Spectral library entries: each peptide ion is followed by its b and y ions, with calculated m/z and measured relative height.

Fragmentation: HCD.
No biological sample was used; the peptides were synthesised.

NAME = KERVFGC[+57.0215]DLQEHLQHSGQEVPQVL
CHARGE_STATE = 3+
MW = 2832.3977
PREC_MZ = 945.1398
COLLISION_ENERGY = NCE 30
m/z          Abund        assignment
--------------------------------------
1362.647     3            b11
1302.125     8            b22^2+
1233.604     3            b10
1189.569     100          b20^2+
1140.035     92           b19^2+
1105.546     3            b9
1075.513     19           b18^2+
1011.484     12           b17^2+
992.462      15           b8
982.973      9            b16^2+
939.457      19           b15^2+
870.928      11           b14^2+
806.899      8            b13^2+
750.357      8            b12^2+
681.827      4            b11^2+
660.383      2            b5
617.306      4            b10^2+
555.350      3            y5
553.277      3            b9^2+
513.314      1            b4
496.735      3            b8^2+
456.282      86           y4
414.246      2            b3
359.229      4            y3
231.170      10           y2
132.102      4            y1

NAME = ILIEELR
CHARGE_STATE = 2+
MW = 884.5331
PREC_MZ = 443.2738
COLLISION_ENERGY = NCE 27
m/z          Abund        assignment
--------------------------------------
772.456      23           y6
659.372      100          y5
546.288      30           y4
417.246      7            y3
386.732      1            y6^2+
330.190      5            y5^2+
288.203      8            y2
227.175      30           b2
175.119      3            y1

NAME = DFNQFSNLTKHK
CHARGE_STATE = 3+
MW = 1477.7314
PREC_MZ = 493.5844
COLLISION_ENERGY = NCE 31
m/z          Abund        assignment
--------------------------------------
974.542      42           y8
827.473      49           y7
740.441      14           y6
682.359      6            y11^2+
626.398      11           y5
608.825      100          y10^2+
551.804      27           y9^2+
513.314      22           y4
505.204      8            b4
487.775      55           y8^2+
414.240      38           y7^2+
412.267      9            y3
377.146      8            b3
370.724      5            y6^2+
284.172      46           y2
263.103      38           b2
147.113      32           y1

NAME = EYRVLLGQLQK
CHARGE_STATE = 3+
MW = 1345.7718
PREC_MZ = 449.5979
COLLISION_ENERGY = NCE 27
m/z          Abund        assignment
--------------------------------------
959.531      2            b8
831.472      2            b7
799.504      2            y7
774.451      4            b6
686.420      40           y6
661.367      28           b5
609.372      5            y10^2+
573.336      100          y5
548.283      11           b4
527.840      6            y9^2+
516.314      8            y4
449.214      8            b3
388.255      18           y3
343.713      7            y6^2+
331.187      3            b5^2+
287.171      1            y5^2+
275.171      9            y2
147.113      7            y1

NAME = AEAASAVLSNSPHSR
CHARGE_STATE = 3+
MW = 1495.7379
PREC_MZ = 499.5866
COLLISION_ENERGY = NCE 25
m/z          Abund        assignment
--------------------------------------
1067.559     2            y10
996.522      9            y9
897.454      52           y8
784.370      70           y7
713.358      7            y14^2+
697.338      34           y6
648.836      100          y13^2+
613.318      40           y12^2+
583.295      20           y5
577.799      55           y11^2+
534.283      29           y10^2+
498.765      35           y9^2+
496.263      26           y4
449.230      46           y8^2+
392.688      28           y7^2+
349.172      3            y6^2+
343.161      11           b4
272.124      40           b3
262.151      7            y2
248.635      2            y4^2+
201.087      86           b2
175.119      3            y1

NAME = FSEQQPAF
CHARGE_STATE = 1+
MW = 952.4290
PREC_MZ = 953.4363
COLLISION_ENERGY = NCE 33
m/z          Abund        assignment
--------------------------------------
620.267      58           b5
492.209      94           b4
462.235      13           y4
364.150      29           b3
334.176      100          y3
237.123      46           y2
235.108      39           b2
166.086      12           y1

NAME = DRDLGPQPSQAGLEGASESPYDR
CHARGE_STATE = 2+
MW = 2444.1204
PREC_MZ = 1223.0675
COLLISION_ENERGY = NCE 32
m/z          Abund        assignment
--------------------------------------
1945.889     2            y19
1895.873     3            b19
1808.841     11           b18
1791.814     1            y17
1663.756     12           y16
1592.766     1            b16
1566.703     2            y15
1521.729     1            b15
1479.671     3            y14
1464.708     13           b14
1351.612     6            y13
1335.665     3            b13
1280.575     7            y12
1165.560     96           b11
1110.470     6            y10
1094.522     5            b10
1078.498     1            b21^2+
981.427      28           y9
973.448      2            y19^2+
966.464      3            b9
944.937      2            y18^2+
924.406      3            y8
853.369      4            y7
832.382      2            y16^2+
782.379      15           b7
766.337      3            y6
740.339      1            y14^2+
654.321      2            b6
637.294      45           y5
557.268      6            b5
550.262      15           y4
500.246      6            b4
387.162      41           b3
290.146      10           y2
272.135      12           b2
175.119      100          y1

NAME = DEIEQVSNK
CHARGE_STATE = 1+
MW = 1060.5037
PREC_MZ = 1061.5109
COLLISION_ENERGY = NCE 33
m/z          Abund        assignment
--------------------------------------
946.484      10           y8
817.441      16           y7
801.362      8            b7
714.330      36           b6
704.357      32           y6
615.262      65           b5
575.315      36           y5
487.203      86           b4
447.256      67           y4
358.161      92           b3
348.188      81           y3
261.156      26           y2
245.077      100          b2
147.113      6            y1

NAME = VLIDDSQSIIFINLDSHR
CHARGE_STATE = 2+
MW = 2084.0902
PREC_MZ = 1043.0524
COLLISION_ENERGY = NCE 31
m/z          Abund        assignment
--------------------------------------
1872.945     5            y16
1759.861     17           y15
1644.834     12           y14
1529.807     16           y13
1442.775     15           y12
1314.716     55           y11
1227.684     33           y10
1114.600     89           y9
1084.589     5            b10
1001.516     100          y8
993.518      4            y17^2+
971.504      6            b9
936.976      5            y16^2+
880.434      4            y15^2+
858.420      14           b8
854.448      45           y7
771.388      8            b7
741.364      62           y6
643.330      7            b6
627.321      15           y5
556.298      9            b5
514.237      16           y4
441.271      7            b4
399.210      37           y3
326.244      9            b3
312.178      8            y2
213.160      46           b2
175.119      24           y1

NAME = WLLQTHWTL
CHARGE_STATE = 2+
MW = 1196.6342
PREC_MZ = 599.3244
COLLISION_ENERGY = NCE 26
m/z          Abund        assignment
--------------------------------------
1066.547     8            b8
1011.562     21           y8
965.499      6            b7
898.478      100          y7
785.394      20           y6
779.420      9            b6
657.336      12           y5
642.361      1            b5
556.288      6            y4
541.313      2            b4
533.777      6            b8^2+
483.253      2            b7^2+
449.743      2            y7^2+
419.229      3            y3
413.255      6            b3
300.171      49           b2
233.150      11           y2
132.102      5            y1

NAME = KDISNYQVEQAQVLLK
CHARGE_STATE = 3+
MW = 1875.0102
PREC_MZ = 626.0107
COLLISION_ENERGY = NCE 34
m/z          Abund        assignment
--------------------------------------
1276.617     1            b11
1205.580     1            b10
1155.673     2            y10
1077.521     11           b9
1027.615     35           y9
948.479      27           b8
928.546      76           y8
849.410      71           b7
799.504      61           y7
752.376      3            b13^2+
721.352      61           b6
671.445      76           y6
638.812      5            b11^2+
603.293      2            b10^2+
600.408      33           y5
558.288      100          b5
539.264      12           b9^2+
474.743      8            b8^2+
472.349      42           y4
444.245      16           b4
425.209      13           b7^2+
400.255      2            y7^2+
373.281      53           y3
361.179      22           b6^2+
357.213      38           b3
260.197      49           y2
244.129      18           b2
147.113      55           y1

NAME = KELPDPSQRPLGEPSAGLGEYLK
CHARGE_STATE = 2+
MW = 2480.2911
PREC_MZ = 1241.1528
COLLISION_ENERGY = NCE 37
m/z          Abund        assignment
--------------------------------------
1898.997     34           y18
1759.897     9            b17
1447.754     26           b13
1430.753     18           y14
1318.711     10           b12
1220.616     8            y12
1112.584     13           y21^2+
1111.558     11           b21^2+
1056.042     14           y20^2+
1051.553     19           b9
1034.552     43           y10
1030.026     15           b20^2+
965.505      9            b19^2+
950.002      85           y18^2+
937.499      10           y9
850.467      10           y8
779.430      27           y7
722.408      16           y6
609.324      52           y5
583.309      100          b5
552.303      17           y4
423.260      53           y3
371.229      67           b3
260.197      43           y2
258.145      18           b2
147.113      44           y1

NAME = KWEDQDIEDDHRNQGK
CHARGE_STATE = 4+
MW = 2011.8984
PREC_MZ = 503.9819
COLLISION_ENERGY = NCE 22
m/z          Abund        assignment
--------------------------------------
802.337      29           b6
687.310      5            b5
663.805      44           y11^2+
628.942      5            y15^3+
606.292      39           y10^2+
559.251      10           b4
549.750      100          y9^2+
485.559      2            y12^3+
485.228      16           y8^2+
444.224      10           b3
442.873      5            y11^3+
427.715      3            y7^2+
404.530      13           y10^3+
401.672      10           b6^2+
370.202      8            y6^2+
366.836      3            y9^3+
344.158      6            b5^2+
315.182      2            b2